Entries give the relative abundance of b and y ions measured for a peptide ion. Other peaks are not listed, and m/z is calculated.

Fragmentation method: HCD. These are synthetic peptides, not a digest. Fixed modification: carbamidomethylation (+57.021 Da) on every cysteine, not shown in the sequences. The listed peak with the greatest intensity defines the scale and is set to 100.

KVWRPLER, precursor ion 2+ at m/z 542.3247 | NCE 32
175.12 100 y1
228.17 8 b2
304.16 3 y2
428.74 12 y6^2+
478.28 8 y7^2+
514.30 35 y4
570.35 17 b4
670.40 3 y5
780.49 3 b6
856.48 5 y6
909.53 56 b7

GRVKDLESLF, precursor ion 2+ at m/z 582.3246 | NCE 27
166.09 25 y1
214.13 4 b2
279.17 23 y2
313.20 3 b3
335.21 6 b6^2+
366.20 5 y3
399.73 20 b7^2+
441.29 8 b4
443.24 41 b8^2+
499.79 100 b9^2+
556.32 23 b5
608.33 3 y5
669.40 15 b6
798.45 52 b7
885.48 33 b8
998.56 19 b9

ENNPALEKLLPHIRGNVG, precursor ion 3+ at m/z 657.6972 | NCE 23
244.09 29 b2
358.14 17 b3
425.24 52 y8^2+
481.78 11 y9^2+
502.27 3 y5
505.27 4 b9^2+
538.32 4 y10^2+
561.81 6 b10^2+
602.37 6 y11^2+
615.36 8 y6
639.31 5 b6
666.89 15 y12^2+
723.43 13 y13^2+
752.42 8 y7
758.95 11 y14^2+
768.35 3 b7
807.48 100 y15^2+
849.47 60 y8
864.50 24 y16^2+
962.55 6 y9
1009.53 7 b9
1075.64 3 y10
1122.62 8 b10

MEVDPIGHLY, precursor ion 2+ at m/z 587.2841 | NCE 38
182.08 9 y1
261.09 100 b2
295.17 6 y2
350.19 11 y6^2+
360.16 5 b3
432.22 26 y3
475.19 4 b4
489.25 32 y4
572.24 1 b5
602.33 9 y5
699.38 49 y6
742.34 1 b7
814.41 12 y7
913.48 7 y8
1042.52 3 y9

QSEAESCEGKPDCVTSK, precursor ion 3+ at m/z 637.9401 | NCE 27
147.11 2 y1
216.10 11 b2
234.14 5 y2
335.19 3 y3
403.69 9 y7^2+
467.74 3 y8^2+
496.25 11 y9^2+
560.77 6 y10^2+
594.29 6 y5
640.78 13 y11^2+
684.30 100 y12^2+
748.82 66 y13^2+
784.34 58 y14^2+
806.37 42 y7
848.86 32 y15^2+
883.35 4 b16^2+
892.38 25 y16^2+

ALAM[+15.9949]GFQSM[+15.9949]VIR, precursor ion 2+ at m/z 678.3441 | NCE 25
175.12 23 y1
185.13 27 b2
256.17 27 b3
288.20 13 y2
375.20 2 y6^2+
387.27 8 y3
403.20 22 b4
448.74 1 y7^2+
460.22 6 b5
477.25 1 y8^2+
534.31 8 y4
550.77 48 y9^2+
586.28 100 y10^2+
607.29 10 b6
621.34 31 y5
642.83 12 y11^2+
735.35 7 b7
749.40 36 y6
822.38 2 b8
896.47 16 y7
953.49 68 y8
969.42 2 b9
1068.49 4 b10
1100.52 17 y9
1171.56 17 y10
1181.57 5 b11

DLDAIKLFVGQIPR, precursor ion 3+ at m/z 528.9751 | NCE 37
136.59 1 y2^2+
175.12 10 y1
229.12 32 b2
257.16 1 y4^2+
272.17 36 y2
335.21 1 y6^2+
344.15 21 b3
385.26 18 y3
415.18 22 b4
513.31 14 y4
528.27 9 b5
529.33 19 y9^2+
570.34 100 y5
585.87 1 y10^2+
621.39 2 y11^2+
656.36 2 b6
657.38 1 b12^2+
669.40 46 y6
678.90 5 y12^2+
769.45 13 b7
816.47 74 y7
916.51 5 b8
929.56 64 y8
1057.65 19 y9
1170.74 1 y10

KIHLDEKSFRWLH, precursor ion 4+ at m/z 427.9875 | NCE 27
156.08 51 y1
368.20 24 y8^3+
379.25 19 b3
406.54 10 y9^3+
423.22 22 y6^2+
444.23 17 y10^3+
487.27 15 y7^2+
489.92 100 y11^3+
527.62 44 y12^3+
551.79 19 y8^2+
607.36 17 b5
609.31 29 y9^2+
665.85 31 y10^2+

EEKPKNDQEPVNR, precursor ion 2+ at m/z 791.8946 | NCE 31
175.12 6 y1
259.09 4 b2
289.16 3 y2
387.19 4 b3
485.28 35 y4
598.80 65 y10^2+
614.33 5 y5
662.85 55 y11^2+
727.37 20 y12^2+
742.38 23 y6
841.41 9 b7
857.41 9 y7
969.46 2 b8
971.45 23 y8
1098.51 8 b9
1099.55 10 y9
1196.60 100 y10

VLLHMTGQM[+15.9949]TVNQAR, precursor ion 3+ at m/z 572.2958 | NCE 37
175.12 18 y1
213.16 21 b2
246.16 9 y2
374.21 14 y3
440.74 5 b8^2+
463.30 16 b4
488.26 100 y4
587.33 51 y5
594.34 13 b5
671.34 5 b12^2+
688.37 53 y6
695.39 8 b6
752.41 10 b7
835.41 8 y7
880.47 24 b8
1027.51 2 b9

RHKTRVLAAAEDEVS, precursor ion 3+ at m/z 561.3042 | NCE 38
106.05 8 y1
205.12 5 y2
481.80 2 b8^2+
517.32 7 b9^2+
552.84 11 b10^2+
617.36 15 b11^2+
674.88 100 b12^2+
739.40 71 b13^2+
788.93 2 b14^2+

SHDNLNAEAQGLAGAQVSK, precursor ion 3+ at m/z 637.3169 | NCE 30
147.11 35 y1
225.10 9 b2
234.14 9 y2
376.67 9 b7^2+
441.19 10 b8^2+
461.27 10 y4
567.25 12 b5
569.25 45 b11^2+
589.33 100 y6
660.37 92 y7
681.30 30 b6
752.33 32 b7
773.45 33 y8
830.47 92 y9
881.37 50 b8
882.42 8 b18^2+
952.41 33 b9
1029.57 11 y11
1137.49 32 b11

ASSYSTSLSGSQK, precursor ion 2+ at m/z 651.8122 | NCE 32
147.11 6 y1
159.08 14 b2
246.11 7 b3
275.17 5 y2
362.20 7 y3
409.17 2 b4
419.22 18 y4
496.20 2 b5
506.26 34 y5
529.26 2 y10^2+
619.34 19 y6
706.37 40 y7
807.42 49 y8
894.45 100 y9
1057.52 24 y10
1144.55 18 y11
1231.58 2 y12